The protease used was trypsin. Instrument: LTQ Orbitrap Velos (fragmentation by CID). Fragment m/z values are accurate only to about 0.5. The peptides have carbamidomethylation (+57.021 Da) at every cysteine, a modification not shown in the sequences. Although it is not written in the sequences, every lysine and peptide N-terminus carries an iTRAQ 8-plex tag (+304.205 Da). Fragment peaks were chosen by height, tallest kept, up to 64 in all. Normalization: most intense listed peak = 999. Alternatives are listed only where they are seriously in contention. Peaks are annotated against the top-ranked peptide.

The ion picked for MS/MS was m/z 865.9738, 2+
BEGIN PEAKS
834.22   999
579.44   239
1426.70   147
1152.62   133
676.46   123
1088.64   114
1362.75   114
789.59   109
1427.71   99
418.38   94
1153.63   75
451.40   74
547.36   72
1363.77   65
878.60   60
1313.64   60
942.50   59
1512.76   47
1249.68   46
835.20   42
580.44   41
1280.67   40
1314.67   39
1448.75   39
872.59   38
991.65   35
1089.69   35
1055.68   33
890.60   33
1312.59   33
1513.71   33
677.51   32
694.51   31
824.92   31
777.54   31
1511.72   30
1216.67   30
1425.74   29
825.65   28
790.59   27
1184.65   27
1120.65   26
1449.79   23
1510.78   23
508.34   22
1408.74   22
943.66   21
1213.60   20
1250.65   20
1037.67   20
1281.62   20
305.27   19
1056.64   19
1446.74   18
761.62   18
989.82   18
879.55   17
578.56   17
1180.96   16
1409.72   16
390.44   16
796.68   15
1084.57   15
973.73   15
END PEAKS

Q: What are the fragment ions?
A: y1+ = 451.40, y3+ = 579.44, y4+ = 694.51, y6+ = 942.50, y7+ = 1055.68, y8+ = 1184.65, y9+ = 1313.64, b1+ = 418.38, b2+ = 547.36, b3+ = 676.46, b4+ = 789.59, b5+ = 890.60, b7+ = 1152.62, b9+ = 1280.67, b5-H2O+ = 872.59, y3+ iso1 = 580.44, b4+ iso1 = 790.59, y6+ iso1 = 943.66, y7+ iso1 = 1056.64, b7+ iso1 = 1153.63, b9+ iso1 = 1281.62, y9+ iso1 = 1314.67

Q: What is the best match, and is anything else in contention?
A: LEEITM[+15.9949]DGAK 99%

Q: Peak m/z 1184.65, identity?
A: m/z 1184.65 represents y8+, namely the last 8 residues (EITMDGAK), charge 1+.

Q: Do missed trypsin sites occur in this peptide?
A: Missed sites: 0.

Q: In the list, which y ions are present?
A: y1, y3, y4, y6, y7, y8 and y9.

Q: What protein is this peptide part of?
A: Nucleolar protein 56 (Nop56, F7FCF9, Rattus norvegicus), residues 231 to 240; number of other genes with the same peptide: 1.